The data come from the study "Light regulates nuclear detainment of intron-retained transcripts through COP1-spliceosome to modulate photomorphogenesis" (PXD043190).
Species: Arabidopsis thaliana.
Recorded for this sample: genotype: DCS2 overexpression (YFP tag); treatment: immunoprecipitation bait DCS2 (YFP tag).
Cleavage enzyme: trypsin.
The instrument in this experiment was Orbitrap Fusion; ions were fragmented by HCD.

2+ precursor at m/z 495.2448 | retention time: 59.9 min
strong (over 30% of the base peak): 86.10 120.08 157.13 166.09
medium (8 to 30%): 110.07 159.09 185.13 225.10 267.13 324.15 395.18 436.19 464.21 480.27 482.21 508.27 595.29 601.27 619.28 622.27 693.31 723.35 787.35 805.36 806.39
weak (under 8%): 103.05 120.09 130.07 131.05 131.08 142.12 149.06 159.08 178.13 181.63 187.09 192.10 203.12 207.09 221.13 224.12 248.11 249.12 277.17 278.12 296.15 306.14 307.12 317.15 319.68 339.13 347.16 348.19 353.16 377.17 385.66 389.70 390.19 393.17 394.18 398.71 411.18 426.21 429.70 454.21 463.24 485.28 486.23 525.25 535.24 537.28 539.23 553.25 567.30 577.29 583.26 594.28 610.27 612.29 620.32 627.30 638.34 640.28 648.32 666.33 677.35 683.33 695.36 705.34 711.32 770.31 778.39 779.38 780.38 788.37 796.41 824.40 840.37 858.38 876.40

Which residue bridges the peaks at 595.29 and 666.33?
A residue mass of 71.04, that of alanine (A), matches the observed gap of 71.04.

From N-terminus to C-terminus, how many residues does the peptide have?
A total of 9 residues.

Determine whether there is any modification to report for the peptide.
No.

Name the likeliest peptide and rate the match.
LAWHSAGTF (99%)

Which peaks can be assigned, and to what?
166.09 y1 | 267.13 y2 | 619.28 y6 | 805.36 y7 | 876.40 y8 | 185.13 b2 | 508.27 b4 | 595.29 b5 | 666.33 b6 | 723.35 b7 | 824.40 b8 | 249.12 y2-H2O | 306.14 y3-H2O | 377.17 y4-H2O | 464.21 y5-H2O | 601.27 y6-H2O | 787.35 y7-H2O | 394.18 y7-H2O++ | 858.38 y8-H2O | 429.70 y8-H2O++ | 577.29 b5-H2O | 648.32 b6-H2O | 705.34 b7-H2O | 806.39 b8-H2O | 157.13 a2 | 480.27 a4 | 567.30 a5 | 638.34 a6 | 695.36 a7 | 796.41 a8 | 486.23 p-H2O++ | 131.08 internal SA-CO | 159.08 internal SA | 207.09 internal HS-H2O | 225.10 internal HS | 296.15 internal WH-CO | 317.15 internal SAGT | 324.15 internal WH | 353.16 internal HSAG | 393.17 internal WHS-H2O | 395.18 internal AWH | 411.18 internal WHS | 482.21 internal AWHS | 86.10 imm L/I | 110.07 imm H | 120.08 imm F | 159.09 imm W

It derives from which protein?
L-ascorbate peroxidase 1, cytosolic (APX1, Q05431), residues 39 to 47; number of other genes with the same peptide: 2.

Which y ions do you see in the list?
y1, y2, y6, y7 and y8.

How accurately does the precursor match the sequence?
Theoretical m/z = 495.2456, thus error = -1.6 ppm.